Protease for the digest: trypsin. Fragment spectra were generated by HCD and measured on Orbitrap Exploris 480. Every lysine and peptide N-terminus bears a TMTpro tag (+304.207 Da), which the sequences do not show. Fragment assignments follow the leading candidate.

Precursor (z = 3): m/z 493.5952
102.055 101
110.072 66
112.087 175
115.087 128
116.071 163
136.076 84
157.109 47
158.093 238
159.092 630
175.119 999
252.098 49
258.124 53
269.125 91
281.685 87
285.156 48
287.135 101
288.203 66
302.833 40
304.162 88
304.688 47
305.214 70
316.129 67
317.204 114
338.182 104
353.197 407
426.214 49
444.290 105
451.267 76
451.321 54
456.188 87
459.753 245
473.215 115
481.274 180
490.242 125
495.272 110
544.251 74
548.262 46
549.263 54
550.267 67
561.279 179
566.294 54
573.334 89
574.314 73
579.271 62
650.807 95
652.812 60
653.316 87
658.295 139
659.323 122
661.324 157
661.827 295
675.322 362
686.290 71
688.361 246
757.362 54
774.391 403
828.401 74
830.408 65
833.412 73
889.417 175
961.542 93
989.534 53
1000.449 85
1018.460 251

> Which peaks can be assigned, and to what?
- 175.119: y1
- 304.162: y2
- 490.242: y3
- 561.279: y4
- 675.322: y5
- 774.391: y6
- 889.417: y7
- 1018.460: y8
- 353.197: b3(2+)
- 459.753: b5(2+)
- 989.534: b6
- 495.272: b6(2+)
- 157.109: y1-H2O
- 158.093: y1-NH3
- 287.135: y2-NH3
- 473.215: y3-NH3
- 544.251: y4-NH3
- 658.295: y5-NH3
- 757.362: y6-NH3
- 1000.449: y8-H2O
- 573.334: b2-NH3
- 688.361: b3-NH3
- 961.542: a6
- 258.124: AW internal
- 285.156: VNA internal
- 316.129: WE internal
- 102.055: Imm-E
- 112.087: Imm-R-NH3
- 159.092: Imm-W
- 305.214: cleaved tag

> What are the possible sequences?
REDVNAWER
Reliability: high, 99%

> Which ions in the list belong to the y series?
y1, y2, y3, y4, y5, y6, y7 and y8.